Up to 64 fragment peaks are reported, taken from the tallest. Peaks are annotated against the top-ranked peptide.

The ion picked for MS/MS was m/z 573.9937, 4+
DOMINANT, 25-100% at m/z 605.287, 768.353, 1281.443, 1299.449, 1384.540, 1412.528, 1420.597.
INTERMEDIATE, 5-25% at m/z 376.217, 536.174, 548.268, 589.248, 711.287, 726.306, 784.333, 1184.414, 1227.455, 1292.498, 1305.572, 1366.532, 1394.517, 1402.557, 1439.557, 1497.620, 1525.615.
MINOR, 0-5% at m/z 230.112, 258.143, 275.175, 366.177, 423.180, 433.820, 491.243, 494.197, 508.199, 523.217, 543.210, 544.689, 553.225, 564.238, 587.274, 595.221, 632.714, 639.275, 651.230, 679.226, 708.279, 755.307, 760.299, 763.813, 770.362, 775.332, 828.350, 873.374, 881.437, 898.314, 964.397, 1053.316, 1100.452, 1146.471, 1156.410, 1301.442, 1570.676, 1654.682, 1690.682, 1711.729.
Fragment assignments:
275.175	y2 +QK
376.217	y3 +T
491.243	y4 +D
548.268	y5 +G
605.287	y6 +G
768.353	y7 +Y
881.437	y8 +I
1305.572	y12
1420.597	y13 +D
784.333	y14^2 +F
1654.682	y15 +S
1711.729	y16 +G
964.397	y18^2 +SE
366.177	b3 +LDH
639.275	b6 +SEG
726.306	b7 +S
873.374	b8 +F
1146.471	b11 +DSA
1299.449	b12 +D(+37.95)
1412.528	b13 +L
1525.615	b14 +I
258.143	y2-NH3
587.274	y6-H2O
775.332	y14-H2O^2
564.238	b5-H2O
1281.443	b12-H2O
1394.517	b13-H2O
1384.540	a13
1497.620	a14
230.112	internal TQ
543.210	internal D(+37.95)LIY
Peptide candidates:
1) LDHSEGSFDSADLIYGGDTQK + a calcium ion in place of two protons (+37.947 Da) (site open) | strong, 90%
From protein: RagB/SusD domain protein (Fjoh_0404, A5FMX2)
Protein's organism: Flavobacterium johnsoniae

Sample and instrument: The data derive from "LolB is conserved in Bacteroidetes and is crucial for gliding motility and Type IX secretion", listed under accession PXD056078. The sample was obtained from Flavobacterium johnsoniae. Enzyme used for proteolysis: trypsin. The spectra were recorded on timsTOF Pro.